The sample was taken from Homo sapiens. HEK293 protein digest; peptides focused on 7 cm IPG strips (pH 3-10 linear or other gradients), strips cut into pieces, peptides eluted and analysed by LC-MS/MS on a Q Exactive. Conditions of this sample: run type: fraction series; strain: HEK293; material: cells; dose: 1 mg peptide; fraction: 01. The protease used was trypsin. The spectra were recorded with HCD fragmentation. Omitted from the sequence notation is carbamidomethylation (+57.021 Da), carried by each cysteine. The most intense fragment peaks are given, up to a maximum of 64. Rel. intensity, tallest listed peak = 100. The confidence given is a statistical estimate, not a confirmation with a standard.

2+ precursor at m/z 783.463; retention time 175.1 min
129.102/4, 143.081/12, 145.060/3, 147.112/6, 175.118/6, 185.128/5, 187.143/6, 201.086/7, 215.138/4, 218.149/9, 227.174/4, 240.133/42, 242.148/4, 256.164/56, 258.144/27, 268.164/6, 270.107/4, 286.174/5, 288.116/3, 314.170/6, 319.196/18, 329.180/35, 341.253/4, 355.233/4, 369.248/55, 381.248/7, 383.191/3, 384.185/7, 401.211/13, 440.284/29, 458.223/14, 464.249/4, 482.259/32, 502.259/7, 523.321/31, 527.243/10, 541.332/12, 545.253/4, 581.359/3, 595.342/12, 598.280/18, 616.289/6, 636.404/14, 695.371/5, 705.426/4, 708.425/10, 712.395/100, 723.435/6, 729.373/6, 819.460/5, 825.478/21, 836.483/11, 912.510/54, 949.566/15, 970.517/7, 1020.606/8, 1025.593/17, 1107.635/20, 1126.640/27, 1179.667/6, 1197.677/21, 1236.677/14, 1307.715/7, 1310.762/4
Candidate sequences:
1. [Carbamyl]-VLLATLSIPITPER: very strong, 99%
Modified residues: carbamylation on the N-terminus | Molecular formula: C71H124N18O21 | Theoretical neutral mass: 1564.9188 Da | Bond coverage: 11 of 13 | Protein match: Eukaryotic translation initiation factor 3 subunit A (EIF3A, Q14152) | Protein positions: 322-335 | Species: Homo sapiens | Measured neutral mass: 1564.911 Da | Order taken from the database: P9-I10, P12-E13
What each peak is:
y1+	175.118
y3+	401.211
y4+	502.259
y6+	712.395
y7+	825.478
y8+	912.510
y9+	1025.593
y10+	1126.640
y11+	1197.677
y12+	1310.762
b1+	143.081
b2+	256.164
b3+	369.248
b4+	440.284
b5+	541.332
y3-NH3+	384.185
y6-NH3+	695.371
y11-H2O+	1179.667
b5-H2O+	523.321
b6-H2O+	636.404
b7-H2O+	723.435
a3+	341.253
internal LA	185.128
internal TL-CO	187.143
internal TL	215.138
internal LL	227.174
internal LAT-H2O	268.164
internal LAT	286.174